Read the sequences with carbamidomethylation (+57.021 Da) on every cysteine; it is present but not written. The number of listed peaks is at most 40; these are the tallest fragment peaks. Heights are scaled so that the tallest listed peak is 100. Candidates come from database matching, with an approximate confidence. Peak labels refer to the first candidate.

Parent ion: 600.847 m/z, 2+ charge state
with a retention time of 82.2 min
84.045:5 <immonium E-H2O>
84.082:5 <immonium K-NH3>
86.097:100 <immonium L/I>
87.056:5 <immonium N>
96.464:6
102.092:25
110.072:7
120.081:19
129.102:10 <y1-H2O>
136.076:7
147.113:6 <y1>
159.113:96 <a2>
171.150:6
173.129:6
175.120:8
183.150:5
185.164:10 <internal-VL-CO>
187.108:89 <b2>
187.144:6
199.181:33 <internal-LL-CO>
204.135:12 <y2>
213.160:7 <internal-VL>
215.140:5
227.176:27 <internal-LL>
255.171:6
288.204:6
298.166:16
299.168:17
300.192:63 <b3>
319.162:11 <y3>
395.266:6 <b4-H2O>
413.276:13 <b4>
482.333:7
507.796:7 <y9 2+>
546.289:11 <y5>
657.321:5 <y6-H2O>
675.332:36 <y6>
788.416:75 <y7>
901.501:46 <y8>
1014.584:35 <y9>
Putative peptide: SVLLLENLN(+0.98)GK (98%)
PTMs: deamidation on N9
Elemental formula: C53H93N13O18
Share of listed intensity explained: 82%
Bond coverage: 8 of 10
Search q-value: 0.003
Stretches of unproven order: S1-V2, N7-L8

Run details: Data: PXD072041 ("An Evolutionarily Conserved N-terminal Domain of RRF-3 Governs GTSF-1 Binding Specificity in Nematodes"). Species in the dataset: Caenorhabditis briggsae and Pristionchus pacificus. Sample details: material: whole animals (gravid adults); genotype: wild type; treatment: IgG control (rabbit IgG); time: adult; extract: immunoprecipitation. Digested with trypsin. Spectra from Q Exactive Plus, fragmentation method HCD.